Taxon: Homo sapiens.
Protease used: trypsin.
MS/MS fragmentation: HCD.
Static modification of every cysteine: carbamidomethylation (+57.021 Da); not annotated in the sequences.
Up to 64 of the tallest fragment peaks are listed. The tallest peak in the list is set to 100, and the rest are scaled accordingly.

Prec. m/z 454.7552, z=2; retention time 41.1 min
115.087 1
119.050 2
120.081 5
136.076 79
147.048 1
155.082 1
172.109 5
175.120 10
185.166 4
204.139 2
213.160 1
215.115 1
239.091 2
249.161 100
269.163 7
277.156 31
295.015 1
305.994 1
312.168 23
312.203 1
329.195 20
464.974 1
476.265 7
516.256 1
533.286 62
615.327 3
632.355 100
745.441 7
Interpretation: YLVGFPGR
Est. probability: 99%
Modified residues: none
Calculated monoisotopic mass: 907.4916 Da
Precursor error: +4.7 ppm
Share of listed intensity explained: 95%
Bond coverage: 6 of 7
Taxon: Homo sapiens
Annotation:
F immonium: 120.081
Y immonium: 136.076
int. PG: 155.082
y1: 175.120
int. LV-CO: 185.166
int. LV: 213.160
y2-NH3: 215.115
a2: 249.161
b2: 277.156
y3-NH3: 312.168
y3: 329.195
y4: 476.265
y5-NH3: 516.256
y5: 533.286
y6-NH3: 615.327
y6: 632.355
y7: 745.441